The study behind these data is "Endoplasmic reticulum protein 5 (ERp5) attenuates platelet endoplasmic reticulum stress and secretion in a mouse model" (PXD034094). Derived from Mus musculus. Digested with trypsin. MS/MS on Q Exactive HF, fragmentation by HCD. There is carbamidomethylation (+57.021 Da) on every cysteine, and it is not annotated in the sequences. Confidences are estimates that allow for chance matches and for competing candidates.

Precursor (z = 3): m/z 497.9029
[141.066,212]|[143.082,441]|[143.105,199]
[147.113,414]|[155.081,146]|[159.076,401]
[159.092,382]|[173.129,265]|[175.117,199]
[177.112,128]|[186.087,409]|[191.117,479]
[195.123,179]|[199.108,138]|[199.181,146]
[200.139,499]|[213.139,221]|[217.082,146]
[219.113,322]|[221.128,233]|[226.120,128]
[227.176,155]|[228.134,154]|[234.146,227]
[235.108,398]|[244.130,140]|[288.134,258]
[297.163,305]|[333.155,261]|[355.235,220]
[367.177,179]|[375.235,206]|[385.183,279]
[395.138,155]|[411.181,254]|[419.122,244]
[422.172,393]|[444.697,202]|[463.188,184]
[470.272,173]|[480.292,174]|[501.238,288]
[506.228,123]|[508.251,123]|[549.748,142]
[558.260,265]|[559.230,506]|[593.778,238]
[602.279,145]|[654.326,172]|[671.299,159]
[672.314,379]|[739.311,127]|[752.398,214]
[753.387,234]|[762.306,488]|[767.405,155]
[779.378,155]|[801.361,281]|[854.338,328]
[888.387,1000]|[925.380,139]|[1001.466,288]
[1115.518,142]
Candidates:
- GTFANLSELHCDK | very high, 99%
PTMs: only the fixed ones
Error: +3.0 ppm
Bonds covered: 10 of 12
Protein match: Beta-globin (Hbbt1, A8DUQ1)
Location: 84-96
Order taken from the database: G1-T2, C11-D12
Ions assigned:
141.066: b2-H2O
147.113: y1
159.076: b2
244.130: y2-H2O
288.134: b3-H2O
333.155: int. FAN
411.181: int. LHC
422.172: y3
444.697: y7^2+
501.238: y8^2+
549.748: y9-NH3^2+
558.260: y9^2+
559.230: y4
593.778: y10^2+
672.314: y5
801.361: y6
888.387: y7
1001.466: y8
1115.518: y9